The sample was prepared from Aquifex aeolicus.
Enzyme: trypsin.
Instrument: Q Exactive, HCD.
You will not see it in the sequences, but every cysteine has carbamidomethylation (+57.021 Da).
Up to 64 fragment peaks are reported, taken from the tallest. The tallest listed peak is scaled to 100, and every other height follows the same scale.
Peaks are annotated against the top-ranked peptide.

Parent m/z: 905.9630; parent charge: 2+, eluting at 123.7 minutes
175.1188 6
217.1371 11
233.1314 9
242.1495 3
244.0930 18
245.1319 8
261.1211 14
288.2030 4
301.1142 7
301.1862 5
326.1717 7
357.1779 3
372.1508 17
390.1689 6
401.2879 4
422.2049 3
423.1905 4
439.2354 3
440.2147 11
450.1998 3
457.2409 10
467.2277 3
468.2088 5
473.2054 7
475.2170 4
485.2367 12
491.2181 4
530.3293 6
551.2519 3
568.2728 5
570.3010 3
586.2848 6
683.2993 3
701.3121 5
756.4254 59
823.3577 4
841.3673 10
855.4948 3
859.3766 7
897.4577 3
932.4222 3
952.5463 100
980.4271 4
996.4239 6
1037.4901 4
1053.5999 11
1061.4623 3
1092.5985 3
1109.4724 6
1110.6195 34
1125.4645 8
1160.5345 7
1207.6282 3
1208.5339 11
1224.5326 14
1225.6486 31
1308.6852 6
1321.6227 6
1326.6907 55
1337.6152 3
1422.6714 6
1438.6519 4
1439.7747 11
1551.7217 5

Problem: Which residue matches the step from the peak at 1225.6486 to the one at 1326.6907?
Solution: The spacing of 101.0421 matches threonine (T), whose residue mass is 101.0477.

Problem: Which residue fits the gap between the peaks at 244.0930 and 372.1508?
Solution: The peaks are 128.0578 apart, matching glutamine (Q) with residue mass 128.0586.

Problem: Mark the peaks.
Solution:
y1 175.1188
y2 288.2030
y3 401.2879
y4 530.3293
y6 756.4254
y7 855.4948
y8 952.5463
y9 1053.5999
y10 1110.6195
y11 1225.6486
y12 1326.6907
y13 1439.7747
b3 244.0930
b4 372.1508
b5 485.2367
b6 586.2848
b7 701.3121
b9 859.3766
y10-H2O 1092.5985
y11-H2O 1207.6282
y12-H2O 1308.6852
b5-H2O 467.2277
b5-NH3 468.2088
b6-H2O 568.2728
b7-H2O 683.2993
b9-H2O 841.3673
b11-H2O 1037.4901
a5 457.2409
prec-NH3 2+ 897.4577
QL internal 242.1495
GDQ internal 301.1142
VPE internal 326.1717
DQL internal 357.1779

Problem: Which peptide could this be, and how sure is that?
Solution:
- AGDQLTDGTPVPEEILR, 99%
Another precursor seems to contribute: M[+15.9949]IETIVETDDELMEK [z=2] - b3 390.1689, b4 491.2181, y8 980.4271, y9 1109.4724, y10 1208.5339, y11 1321.6227, y12 1422.6714